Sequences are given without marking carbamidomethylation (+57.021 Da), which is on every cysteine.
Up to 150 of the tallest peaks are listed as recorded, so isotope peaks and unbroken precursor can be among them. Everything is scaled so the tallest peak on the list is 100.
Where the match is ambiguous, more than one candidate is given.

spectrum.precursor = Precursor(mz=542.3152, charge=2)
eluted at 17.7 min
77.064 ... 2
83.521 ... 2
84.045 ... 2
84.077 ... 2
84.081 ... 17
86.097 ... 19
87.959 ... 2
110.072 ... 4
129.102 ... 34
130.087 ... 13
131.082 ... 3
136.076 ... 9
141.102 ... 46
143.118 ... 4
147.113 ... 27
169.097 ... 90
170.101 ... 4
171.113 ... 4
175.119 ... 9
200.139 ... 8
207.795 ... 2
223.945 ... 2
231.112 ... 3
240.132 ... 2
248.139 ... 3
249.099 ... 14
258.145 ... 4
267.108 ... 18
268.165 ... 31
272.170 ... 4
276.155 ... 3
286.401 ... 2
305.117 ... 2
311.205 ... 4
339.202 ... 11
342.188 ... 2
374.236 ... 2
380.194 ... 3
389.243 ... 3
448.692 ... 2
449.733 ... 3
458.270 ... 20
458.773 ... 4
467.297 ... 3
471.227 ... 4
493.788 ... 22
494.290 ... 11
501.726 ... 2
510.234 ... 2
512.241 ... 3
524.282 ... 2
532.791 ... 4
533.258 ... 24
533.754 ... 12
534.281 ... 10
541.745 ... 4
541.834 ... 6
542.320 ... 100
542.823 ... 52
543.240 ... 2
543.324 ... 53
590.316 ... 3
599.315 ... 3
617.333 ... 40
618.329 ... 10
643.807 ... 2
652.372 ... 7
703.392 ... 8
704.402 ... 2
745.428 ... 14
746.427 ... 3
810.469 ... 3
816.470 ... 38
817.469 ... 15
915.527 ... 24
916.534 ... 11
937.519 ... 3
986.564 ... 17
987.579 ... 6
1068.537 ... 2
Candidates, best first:
* PAVAKPMLEK (prob. 0.99)
Mods: none; Monoisotopic mass: 1082.6158 Da; Mass error: +0.0 ppm; Bond coverage: 8 of 9; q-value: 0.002; From protein: Ketoreductase domain-containing protein (PSYICH_LOCUS8297, A0A9P0CQE6); Residues: 194-203; Protein's organism: Psylliodes chrysocephalus; Precursor neutral mass: 1082.616 Da
Assigned peaks:
169.097,b(2)
141.102,a(2)
617.333,y(5)
816.470,y(7)
129.102,y(1)-H2O
268.165,b(3)
147.113,y(1)
915.527,y(8)
493.788,y(9)^2+
458.270,y(8)^2+
86.097,imm. L/I
986.564,y(9)
84.081,imm. K-NH3
817.469,y(7) isotope
745.428,y(6)
130.087,y(1)-NH3
339.202,b(4)
916.534,y(8) isotope
494.290,y(9)^2+ isotope
200.139,int AK
171.113,int AV
311.205,a(4)
471.227,int PMLE
458.773,y(8)^2+ isotope
170.101,b(2) isotope
143.118,int AV-CO
258.145,y(2)-H2O
276.155,y(2)
467.297,b(5)
746.427,y(6) isotope
937.519,b(9)
389.243,y(3)
84.045,imm. E-H2O

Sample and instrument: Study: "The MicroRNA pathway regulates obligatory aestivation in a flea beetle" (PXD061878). The sample was sourced from Psylliodes chrysocephalus. Experimental condition: material: whole body, adult females (pool of 4). The digest was prepared with trypsin. Note that the data were acquired on Q Exactive with HCD fragmentation.